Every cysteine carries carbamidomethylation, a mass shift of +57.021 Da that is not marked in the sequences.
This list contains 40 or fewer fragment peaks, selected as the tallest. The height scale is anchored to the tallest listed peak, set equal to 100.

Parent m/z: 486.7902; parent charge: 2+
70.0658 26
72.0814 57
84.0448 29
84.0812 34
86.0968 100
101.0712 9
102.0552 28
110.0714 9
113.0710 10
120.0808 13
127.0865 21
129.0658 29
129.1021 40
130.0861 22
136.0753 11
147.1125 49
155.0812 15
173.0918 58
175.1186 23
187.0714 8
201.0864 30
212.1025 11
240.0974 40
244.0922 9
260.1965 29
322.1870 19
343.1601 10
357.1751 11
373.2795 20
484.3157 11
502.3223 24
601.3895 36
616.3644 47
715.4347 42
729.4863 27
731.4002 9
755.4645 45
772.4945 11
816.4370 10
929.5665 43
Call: AEK(+43.01)VELLK
Probability correct: 0.85
Alternative assignments: (+43.01)-AEKVELLK (0.05)
Formula: C43H77N11O14
Calculated mass: 971.5651 Da
Backbone bonds with an ion: 6 of 7
Neutral mass: 971.566 Da
Labelled peaks for the leading candidate:
y1 147.1125
y2 260.1965
y3 373.2795
y4 502.3223
y5 601.3895
y6 772.4945
b2 201.0864
y1-H2O 129.1021
y1-NH3 130.0861
y4-H2O 484.3157
y6-NH3 755.4645
a2 173.0918
imm(V) 72.0814
imm(E-H2O) 84.0448
imm(K-NH3) 84.0812
imm(L/I) 86.0968
imm(E) 102.0552

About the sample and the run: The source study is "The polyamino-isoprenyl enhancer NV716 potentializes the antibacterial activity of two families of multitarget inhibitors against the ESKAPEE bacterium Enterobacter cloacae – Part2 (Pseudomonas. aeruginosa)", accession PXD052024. The sample was prepared from Pseudomonas aeruginosa BWHPSA046. The sample: strain: PAO1; material: total cell lysate; extract: streptavidin enrichment of desthiobiotin-clicked proteins. Proteins were digested with trypsin. The instrument used was Q Exactive Plus. Note that fragments of known charge are reported as if singly charged.